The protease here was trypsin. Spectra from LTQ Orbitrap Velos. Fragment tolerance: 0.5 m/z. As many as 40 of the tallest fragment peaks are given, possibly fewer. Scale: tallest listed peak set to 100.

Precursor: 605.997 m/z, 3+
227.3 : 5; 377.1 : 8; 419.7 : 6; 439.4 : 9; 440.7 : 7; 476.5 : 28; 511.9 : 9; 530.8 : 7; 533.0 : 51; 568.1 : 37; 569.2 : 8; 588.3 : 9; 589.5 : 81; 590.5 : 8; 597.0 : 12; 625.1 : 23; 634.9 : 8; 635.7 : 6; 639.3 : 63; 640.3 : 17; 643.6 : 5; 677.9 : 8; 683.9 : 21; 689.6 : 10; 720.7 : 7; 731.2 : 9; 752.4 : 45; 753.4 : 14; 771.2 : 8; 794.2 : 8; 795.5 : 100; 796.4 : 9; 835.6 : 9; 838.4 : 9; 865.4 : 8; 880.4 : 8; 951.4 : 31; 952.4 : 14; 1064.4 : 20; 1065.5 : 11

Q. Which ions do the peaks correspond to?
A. 568.1 (y4+), 639.3 (y5+), 752.4 (y6+), 865.4 (y7+), 795.5 (y14++), 227.3 (b2+), 880.4 (b8+), 440.7 (b8++), 951.4 (b9+), 476.5 (b9++), 1064.4 (b10+), 533.0 (b10++), 589.5 (b11++), 625.1 (b12++), 689.6 (b13++), 771.2 (b14++), 835.6 (b15++), 569.2 (y4+ isotope), 640.3 (y5+ isotope), 753.4 (y6+ isotope), 952.4 (b9+ isotope)

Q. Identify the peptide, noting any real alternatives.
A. ILPAQEVEALIAEYEK
Estimated probability: 0.99

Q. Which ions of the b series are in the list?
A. b2, b8, b9, b10, b11, b12, b13, b14 and b15.